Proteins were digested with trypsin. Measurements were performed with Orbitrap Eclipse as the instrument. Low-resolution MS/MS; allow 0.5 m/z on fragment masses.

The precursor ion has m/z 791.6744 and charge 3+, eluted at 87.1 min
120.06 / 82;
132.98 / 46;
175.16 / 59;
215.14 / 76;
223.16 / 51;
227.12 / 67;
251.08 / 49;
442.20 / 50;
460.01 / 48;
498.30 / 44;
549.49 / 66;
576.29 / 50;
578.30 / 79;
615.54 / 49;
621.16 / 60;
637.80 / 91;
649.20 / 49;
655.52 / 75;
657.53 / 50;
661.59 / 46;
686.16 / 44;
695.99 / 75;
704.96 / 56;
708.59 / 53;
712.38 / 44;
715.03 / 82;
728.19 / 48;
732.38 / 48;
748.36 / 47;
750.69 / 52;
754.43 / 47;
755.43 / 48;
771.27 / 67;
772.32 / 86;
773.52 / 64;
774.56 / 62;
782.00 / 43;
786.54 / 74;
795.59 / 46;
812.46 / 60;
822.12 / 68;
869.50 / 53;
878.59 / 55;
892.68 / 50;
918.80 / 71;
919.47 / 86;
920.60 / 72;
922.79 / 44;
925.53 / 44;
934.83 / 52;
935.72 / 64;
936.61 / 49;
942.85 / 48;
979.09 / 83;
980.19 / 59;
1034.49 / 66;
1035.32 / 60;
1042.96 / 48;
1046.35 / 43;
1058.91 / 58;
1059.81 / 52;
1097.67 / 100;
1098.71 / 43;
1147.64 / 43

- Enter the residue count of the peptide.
  Number of residues: 21.

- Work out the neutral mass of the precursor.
  2372.001 Da, i.e. (m/z − 1.00728) × 3.

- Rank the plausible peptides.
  {"GSIC(cam)SIDVSC(cam)FLDGFHGDC(cam)AR": "99%"}

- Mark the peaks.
  120.06 F immonium
175.16 y1
578.30 y5
728.19 y12(2+) or b13(2+)
771.27 y13(2+)
878.59 y15(2+)
919.47 y8 or b9
934.83 y16(2+)
1034.49 y9
1147.64 y10

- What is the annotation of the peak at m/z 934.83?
  That peak, m/z 934.83, is y16(2+): the last 16 residues (IDVSCFLDGFHGDCAR), charge 2+.

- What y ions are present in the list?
  y1, y5, y9, y10, y13, y15 and y16.

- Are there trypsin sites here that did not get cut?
  It has none.